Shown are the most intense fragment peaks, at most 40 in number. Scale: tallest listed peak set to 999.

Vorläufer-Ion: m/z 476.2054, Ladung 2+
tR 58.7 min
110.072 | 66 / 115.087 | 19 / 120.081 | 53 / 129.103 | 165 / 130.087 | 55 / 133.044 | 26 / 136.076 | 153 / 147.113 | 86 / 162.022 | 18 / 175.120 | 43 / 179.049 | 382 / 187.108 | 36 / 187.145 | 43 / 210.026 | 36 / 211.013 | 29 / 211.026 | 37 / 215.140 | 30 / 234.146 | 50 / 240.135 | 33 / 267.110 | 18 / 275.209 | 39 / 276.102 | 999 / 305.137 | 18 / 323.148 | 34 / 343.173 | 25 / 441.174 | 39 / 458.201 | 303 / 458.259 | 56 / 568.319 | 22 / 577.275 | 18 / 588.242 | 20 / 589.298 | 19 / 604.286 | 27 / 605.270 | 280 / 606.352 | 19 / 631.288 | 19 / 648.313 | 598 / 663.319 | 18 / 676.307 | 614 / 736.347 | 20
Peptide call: RGEDFAPC(cam)
Confidence: high, 99%
Mods: carbamidomethylation on C8
Mass error: +4.9 ppm
Cleavages seen: 5 of 7
Residues the ladder does not order: R1-E3
Peak identities: 120.081 is F immonium | 133.044 is C(cam) immonium | 179.049 is y1+ | 276.102 is y2+ | 343.173 is b3+ | 441.174 is b4-NH3+ | 458.201 is b4+ | 577.275 is a5+ | 588.242 is b5-NH3+ | 605.270 is b5+ | 648.313 is a6+ | 676.307 is b6+

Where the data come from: The material is from Drosophila melanogaster. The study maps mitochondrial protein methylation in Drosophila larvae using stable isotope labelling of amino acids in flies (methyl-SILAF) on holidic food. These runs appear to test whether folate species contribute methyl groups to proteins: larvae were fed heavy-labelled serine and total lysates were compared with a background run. enzyme=trypsin. Fragmentation by HCD.